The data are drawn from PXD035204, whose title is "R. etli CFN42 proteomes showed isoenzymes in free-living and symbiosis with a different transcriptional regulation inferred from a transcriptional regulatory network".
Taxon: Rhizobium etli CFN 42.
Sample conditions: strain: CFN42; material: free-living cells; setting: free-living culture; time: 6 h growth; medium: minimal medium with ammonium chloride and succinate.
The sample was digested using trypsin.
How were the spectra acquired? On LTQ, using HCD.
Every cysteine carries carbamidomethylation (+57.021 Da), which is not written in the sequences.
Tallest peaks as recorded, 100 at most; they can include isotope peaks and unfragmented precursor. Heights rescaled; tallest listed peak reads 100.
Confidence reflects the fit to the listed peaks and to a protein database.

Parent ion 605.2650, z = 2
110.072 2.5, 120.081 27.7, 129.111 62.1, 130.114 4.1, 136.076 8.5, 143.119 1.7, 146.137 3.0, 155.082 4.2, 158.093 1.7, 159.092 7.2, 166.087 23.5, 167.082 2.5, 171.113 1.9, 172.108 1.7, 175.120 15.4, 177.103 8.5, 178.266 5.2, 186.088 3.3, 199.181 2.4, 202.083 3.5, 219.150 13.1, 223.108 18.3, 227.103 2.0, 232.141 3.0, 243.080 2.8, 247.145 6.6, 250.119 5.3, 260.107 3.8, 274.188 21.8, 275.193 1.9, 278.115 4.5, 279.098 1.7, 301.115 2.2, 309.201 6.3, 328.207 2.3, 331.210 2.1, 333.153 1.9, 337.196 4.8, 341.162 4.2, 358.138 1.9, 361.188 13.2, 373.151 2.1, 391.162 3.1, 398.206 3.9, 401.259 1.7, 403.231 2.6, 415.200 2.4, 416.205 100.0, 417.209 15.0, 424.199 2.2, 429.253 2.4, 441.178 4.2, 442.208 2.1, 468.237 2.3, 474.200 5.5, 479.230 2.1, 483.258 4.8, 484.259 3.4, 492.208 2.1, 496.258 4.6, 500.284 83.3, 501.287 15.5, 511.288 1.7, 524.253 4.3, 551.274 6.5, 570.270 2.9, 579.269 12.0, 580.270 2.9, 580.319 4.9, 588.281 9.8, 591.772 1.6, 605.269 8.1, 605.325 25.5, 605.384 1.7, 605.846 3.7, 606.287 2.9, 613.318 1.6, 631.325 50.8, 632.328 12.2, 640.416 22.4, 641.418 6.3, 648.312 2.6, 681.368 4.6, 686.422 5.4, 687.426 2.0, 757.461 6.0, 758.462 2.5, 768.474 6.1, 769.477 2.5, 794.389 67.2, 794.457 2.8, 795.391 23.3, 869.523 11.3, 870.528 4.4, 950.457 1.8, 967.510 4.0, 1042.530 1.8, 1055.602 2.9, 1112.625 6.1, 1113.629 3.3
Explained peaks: immonium F 120.081; immonium Y 136.076; y1 166.087; a2 219.150; y2 223.108; b2 247.145; b3 361.188; y4-NH3 391.162; a4 496.258; b4 524.253; precursor 2+ 605.269
Candidate: FVNYYDGQGF - 85%
Mods: none
Calculated monoisotopic mass: 1208.5138 Da
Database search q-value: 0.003
Source protein: General L-amino acid ABC transporter, substrate-binding protein (aapJ, Q2K902)
Position in protein: 127-136
Taxon: Rhizobium etli
Specificity: one end was not made by the enzyme
Order not shown by the fragments: F1-V2, Y5-Q8